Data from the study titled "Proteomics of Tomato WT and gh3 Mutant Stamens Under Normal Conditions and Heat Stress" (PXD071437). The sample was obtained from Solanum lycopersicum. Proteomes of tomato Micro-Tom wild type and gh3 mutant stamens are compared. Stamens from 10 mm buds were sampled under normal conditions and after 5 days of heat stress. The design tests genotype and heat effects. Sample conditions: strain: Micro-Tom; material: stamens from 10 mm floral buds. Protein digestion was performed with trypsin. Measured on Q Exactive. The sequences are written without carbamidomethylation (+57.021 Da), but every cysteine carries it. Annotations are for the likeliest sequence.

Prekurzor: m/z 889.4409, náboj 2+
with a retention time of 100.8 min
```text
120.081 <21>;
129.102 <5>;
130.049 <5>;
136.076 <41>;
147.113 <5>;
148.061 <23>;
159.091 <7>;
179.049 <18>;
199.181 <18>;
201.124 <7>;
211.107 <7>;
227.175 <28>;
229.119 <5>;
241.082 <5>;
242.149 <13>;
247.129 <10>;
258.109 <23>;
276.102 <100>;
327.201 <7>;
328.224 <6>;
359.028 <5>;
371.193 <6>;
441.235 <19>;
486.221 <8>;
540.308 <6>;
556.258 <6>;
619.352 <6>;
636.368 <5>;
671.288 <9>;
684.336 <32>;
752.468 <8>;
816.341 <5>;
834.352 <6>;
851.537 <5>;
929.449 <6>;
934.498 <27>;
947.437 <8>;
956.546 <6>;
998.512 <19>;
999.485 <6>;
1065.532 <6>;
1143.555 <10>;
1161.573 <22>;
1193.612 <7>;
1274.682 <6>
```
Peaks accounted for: 148.061: y1 | 247.129: y2 | 227.175: b2 | 328.224: b3 | 998.512: b9 | 1161.573: b10 | 130.049: y1-18 | 229.119: y2-18 | 486.221: y4-18 | 1143.555: b10-18 | 199.181: a2 | 371.193: LQE internal | 441.235: PTEI internal | 556.258: PTEID internal | 671.288: PTEIDD internal | 136.076: imm(Y)
Candidate: ILTPTEIDDYLQEVE, strong
Mods: none | Monoisotopic mass: 1776.8669 Da | Matched intensity: 39% | Organism: Solanum lycopersicum | Measured neutral mass: 1776.867 Da | Order taken from the database: P4-D9, L11-E13